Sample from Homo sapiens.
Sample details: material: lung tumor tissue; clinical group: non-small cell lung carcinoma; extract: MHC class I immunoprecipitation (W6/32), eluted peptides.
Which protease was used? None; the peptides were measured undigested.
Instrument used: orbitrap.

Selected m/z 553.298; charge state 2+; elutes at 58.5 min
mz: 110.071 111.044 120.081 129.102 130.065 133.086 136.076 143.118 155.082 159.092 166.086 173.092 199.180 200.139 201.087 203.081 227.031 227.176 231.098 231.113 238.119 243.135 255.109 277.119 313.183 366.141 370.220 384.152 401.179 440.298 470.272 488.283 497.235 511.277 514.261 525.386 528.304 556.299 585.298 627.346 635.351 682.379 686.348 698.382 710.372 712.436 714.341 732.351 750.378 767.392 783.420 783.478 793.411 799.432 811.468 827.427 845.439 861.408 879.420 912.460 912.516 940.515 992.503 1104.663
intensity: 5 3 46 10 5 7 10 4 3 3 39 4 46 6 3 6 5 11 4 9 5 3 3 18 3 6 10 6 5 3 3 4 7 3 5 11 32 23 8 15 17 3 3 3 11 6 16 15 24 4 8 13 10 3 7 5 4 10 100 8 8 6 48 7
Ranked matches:
1. LLEDRLAEF, 0.50
2. LLEDRIAEF, 0.50
Leucine and isoleucine cannot be told apart here.
Fragment annotation (first sequence):
immonium F: 120.08
y(1): 166.09
internal AE-28: 173.09
a(2): 199.18
internal AE: 201.09
b(2): 227.18
internal LE: 243.14
y(2)-18: 277.12
internal EDR: 401.18
internal RLAE: 470.27
internal LEDR: 514.26
b(5): 627.35
y(5): 635.35
y(6): 750.38
a(7): 783.48
b(7): 811.47
y(7)-18: 861.41
y(7): 879.42
a(8): 912.52
b(8): 940.52
y(8): 992.50